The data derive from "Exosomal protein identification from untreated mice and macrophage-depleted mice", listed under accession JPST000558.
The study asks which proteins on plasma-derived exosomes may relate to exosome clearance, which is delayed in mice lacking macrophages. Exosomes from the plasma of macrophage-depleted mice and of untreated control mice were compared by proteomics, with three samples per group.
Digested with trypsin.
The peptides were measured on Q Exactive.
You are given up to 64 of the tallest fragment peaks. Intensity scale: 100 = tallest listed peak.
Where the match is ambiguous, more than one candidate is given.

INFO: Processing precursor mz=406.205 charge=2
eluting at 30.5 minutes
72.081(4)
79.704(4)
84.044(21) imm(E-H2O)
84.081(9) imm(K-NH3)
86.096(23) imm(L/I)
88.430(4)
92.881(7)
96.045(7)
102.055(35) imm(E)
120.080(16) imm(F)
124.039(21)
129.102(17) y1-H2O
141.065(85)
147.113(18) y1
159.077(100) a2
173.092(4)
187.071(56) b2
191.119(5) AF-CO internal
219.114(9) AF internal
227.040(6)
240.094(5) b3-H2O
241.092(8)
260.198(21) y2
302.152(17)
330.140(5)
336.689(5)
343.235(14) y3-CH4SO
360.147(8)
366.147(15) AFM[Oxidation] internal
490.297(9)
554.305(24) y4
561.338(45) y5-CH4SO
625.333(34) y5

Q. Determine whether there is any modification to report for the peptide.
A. Yep: oxidation on M5.

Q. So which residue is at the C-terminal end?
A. It is lysine (K).

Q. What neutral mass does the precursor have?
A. Neutral mass: 810.395 Da; formula: (m/z − 1.00728) × 2.

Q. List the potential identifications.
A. GEAFM[Oxidation]LK 0.95

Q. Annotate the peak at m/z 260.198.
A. m/z 260.198 is identified as y2, representing the last 2 residues (LK), charge 1+.

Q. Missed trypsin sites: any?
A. Zero missed sites.